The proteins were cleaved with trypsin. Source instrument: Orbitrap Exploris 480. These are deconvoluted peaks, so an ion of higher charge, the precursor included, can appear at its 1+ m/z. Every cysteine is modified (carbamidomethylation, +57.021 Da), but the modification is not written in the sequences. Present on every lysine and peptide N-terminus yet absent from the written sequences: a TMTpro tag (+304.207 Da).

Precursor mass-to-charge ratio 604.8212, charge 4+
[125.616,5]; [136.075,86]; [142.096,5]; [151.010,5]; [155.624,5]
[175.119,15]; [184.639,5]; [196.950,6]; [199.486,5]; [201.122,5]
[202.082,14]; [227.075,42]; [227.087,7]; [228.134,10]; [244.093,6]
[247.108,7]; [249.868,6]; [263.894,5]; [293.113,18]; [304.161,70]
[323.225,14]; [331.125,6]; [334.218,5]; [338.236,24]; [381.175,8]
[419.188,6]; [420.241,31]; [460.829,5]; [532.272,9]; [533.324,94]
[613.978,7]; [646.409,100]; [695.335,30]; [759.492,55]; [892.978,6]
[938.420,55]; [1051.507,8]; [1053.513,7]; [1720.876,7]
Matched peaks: {"136.075": "imm. Y", "175.119": "y(1)", "202.082": "int SN", "228.134": "int NI", "244.093": "int NE", "293.113": "int YE", "304.161": "y(2)", "331.125": "int ESN", "419.188": "y(3)", "420.241": "b(1)", "532.272": "y(4)", "533.324": "b(2)", "646.409": "b(3)", "695.335": "y(5)", "759.492": "b(4)", "938.420": "y(7)", "1051.507": "y(8)"}
Putative peptide: DLILYESNIINEYIDER (secure)
Modified residues: only the fixed ones | Formula: C102[13C]7H171N23[15N]2O36 | Monoisotopic mass: 2415.2494 Da | Explained intensity: 76% | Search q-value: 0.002